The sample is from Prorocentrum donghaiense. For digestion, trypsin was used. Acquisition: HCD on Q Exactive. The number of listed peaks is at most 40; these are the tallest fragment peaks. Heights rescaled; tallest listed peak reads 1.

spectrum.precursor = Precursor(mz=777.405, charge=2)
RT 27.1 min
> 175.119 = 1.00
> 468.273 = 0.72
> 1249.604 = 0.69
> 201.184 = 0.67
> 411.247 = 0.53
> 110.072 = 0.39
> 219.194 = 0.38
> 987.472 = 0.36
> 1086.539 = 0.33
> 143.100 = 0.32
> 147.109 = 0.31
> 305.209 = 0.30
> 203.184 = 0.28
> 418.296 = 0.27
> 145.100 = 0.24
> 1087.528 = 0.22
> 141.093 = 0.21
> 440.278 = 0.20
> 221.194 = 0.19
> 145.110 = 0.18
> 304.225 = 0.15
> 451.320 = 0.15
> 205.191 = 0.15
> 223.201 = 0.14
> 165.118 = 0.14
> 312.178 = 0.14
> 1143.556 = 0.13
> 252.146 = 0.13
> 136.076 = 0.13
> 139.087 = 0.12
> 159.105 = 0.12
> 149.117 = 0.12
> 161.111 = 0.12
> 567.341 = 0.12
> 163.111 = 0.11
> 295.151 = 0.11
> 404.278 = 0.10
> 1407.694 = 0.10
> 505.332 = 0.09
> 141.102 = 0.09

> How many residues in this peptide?
The peptide has 11 residues.

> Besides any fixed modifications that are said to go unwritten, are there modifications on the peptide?
Modified: yes (an iTRAQ 8-plex tag on the N-terminus).

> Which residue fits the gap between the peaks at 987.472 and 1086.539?
Delta = 99.067; match: valine (V) (residue mass 99.068).

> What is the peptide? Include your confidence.
[iTRAQ8plex]-YVGSMVSDVHR (99%)

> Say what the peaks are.
110.072 imm H
136.076 imm Y
175.119 y1+
295.151 y2-NH3+
312.178 y2+
411.247 y3+
440.278 a1+
468.273 b1+
567.341 b2+
987.472 y9+
1086.539 y10+
1143.556 b8+

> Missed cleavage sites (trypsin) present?
No, none.

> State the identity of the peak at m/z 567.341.
Ion b2+ is the peak at m/z 567.341: the first 2 residues (YV), charge 1+.

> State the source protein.
fructose-bisphosphatase (PCOR1329_LOCUS27528, A0ABN9S9S0, Prorocentrum cordatum), residues 239 to 249.